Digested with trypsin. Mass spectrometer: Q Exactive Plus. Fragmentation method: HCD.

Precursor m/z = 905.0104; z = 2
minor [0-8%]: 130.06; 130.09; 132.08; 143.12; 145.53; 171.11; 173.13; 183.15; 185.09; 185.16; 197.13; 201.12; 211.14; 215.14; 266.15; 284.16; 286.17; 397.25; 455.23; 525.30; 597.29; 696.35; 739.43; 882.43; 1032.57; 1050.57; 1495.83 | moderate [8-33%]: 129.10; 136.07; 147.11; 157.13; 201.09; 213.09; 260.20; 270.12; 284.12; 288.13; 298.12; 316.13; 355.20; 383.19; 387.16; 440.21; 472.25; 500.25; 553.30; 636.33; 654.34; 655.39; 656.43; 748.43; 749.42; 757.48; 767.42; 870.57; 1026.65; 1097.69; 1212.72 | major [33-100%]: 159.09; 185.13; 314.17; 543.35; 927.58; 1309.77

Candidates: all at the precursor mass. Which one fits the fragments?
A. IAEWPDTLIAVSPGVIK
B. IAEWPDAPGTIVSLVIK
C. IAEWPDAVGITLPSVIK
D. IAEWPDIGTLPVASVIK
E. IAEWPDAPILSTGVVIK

C, i.e. IAEWPDAVGITLPSVIK. Matched b and y ions: 12 for A, 13 for B, 19 for C, 14 for D and 13 for E.

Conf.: very high
Marked peaks: y1-H2O at 129.10 | y1-NH3 at 130.09 | int. AV-CO at 143.12 | y1 at 147.11 | a2 at 157.13 | immonium W at 159.09 | int. AV at 171.11 | int. LP-CO at 183.15 | int. PS at 185.09 | b2 at 185.13 | int. IT-H2O at 197.13 | int. AE at 201.09 | int. LP at 211.14 | int. PD at 213.09 | int. IT at 215.14 | y2 at 260.20 | int. PSV-H2O at 266.15 | int. PDA at 284.12 | int. PSV at 284.16 | a3 at 286.17 | int. EW-CO at 288.13 | int. EW-H2O at 298.12 | b3 at 314.17 | int. EW at 316.13 | int. PDAV at 383.19 | int. AEW at 387.16 | int. PDAVG at 440.21 | a4 at 472.25 | b4 at 500.25 | y5 at 543.35 | int. PDAVGI at 553.30 | b5 at 597.29 | y13++ at 655.39 | y6 at 656.43 | y14++ at 748.43 | y7 at 757.48 | y8 at 870.57 | b8 at 882.43 | y9 at 927.58 | y10 at 1026.65 | y11 at 1097.69 | y12 at 1212.72 | y13 at 1309.77 | y14 at 1495.83